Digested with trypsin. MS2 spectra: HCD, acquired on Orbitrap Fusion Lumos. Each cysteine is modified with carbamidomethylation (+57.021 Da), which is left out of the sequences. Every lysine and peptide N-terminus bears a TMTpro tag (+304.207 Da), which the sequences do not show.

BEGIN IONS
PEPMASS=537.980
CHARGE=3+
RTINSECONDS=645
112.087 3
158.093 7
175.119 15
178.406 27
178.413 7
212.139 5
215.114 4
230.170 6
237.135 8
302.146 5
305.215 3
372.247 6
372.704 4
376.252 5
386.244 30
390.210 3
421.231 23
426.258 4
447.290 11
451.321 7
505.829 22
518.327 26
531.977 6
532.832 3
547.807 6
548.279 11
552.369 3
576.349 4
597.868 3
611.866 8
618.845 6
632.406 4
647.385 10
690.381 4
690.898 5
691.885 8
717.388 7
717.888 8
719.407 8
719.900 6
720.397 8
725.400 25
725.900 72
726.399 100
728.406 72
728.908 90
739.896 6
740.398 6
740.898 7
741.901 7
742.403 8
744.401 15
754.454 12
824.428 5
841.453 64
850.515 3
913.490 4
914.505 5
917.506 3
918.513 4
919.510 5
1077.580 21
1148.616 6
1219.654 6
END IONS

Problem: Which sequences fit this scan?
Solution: AAAPRPPVSAASGR 99%

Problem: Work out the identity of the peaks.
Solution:
| m/z | ion |
|---|---|
| 175.119 | y1 |
| 390.210 | y4 |
| 548.279 | y6 |
| 744.401 | y8 |
| 372.704 | y8(2+) |
| 841.453 | y9 |
| 421.231 | y9(2+) |
| 547.807 | y11(2+) |
| 618.845 | y13(2+) |
| 376.252 | b1 |
| 447.290 | b2 |
| 518.327 | b3 |
| 386.244 | b5(2+) |
| 532.832 | b8(2+) |
| 576.349 | b9(2+) |
| 611.866 | b10(2+) |
| 647.385 | b11(2+) |
| 690.898 | b12(2+) |
| 719.407 | b13(2+) |
| 158.093 | y1-NH3 |
| 215.114 | y2-NH3 |
| 302.146 | y3-NH3 |
| 824.428 | y9-NH3 |
| 1077.580 | y11-NH3 |
| 1148.616 | y12-NH3 |
| 1219.654 | y13-NH3 |
| 754.454 | b5-NH3 |
| 850.515 | b6-H2O |
| 426.258 | b6-NH3(2+) |
| 531.977 | p-H2O(3+) |
| 112.087 | imm(R-NH3) |
| 305.215 | tag ion |

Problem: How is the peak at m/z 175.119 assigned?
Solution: The ion y1 accounts for m/z 175.119: the last residue (R), charge 1+.

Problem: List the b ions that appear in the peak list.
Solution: b1, b2, b3, b5, b8, b9, b10, b11, b12 and b13.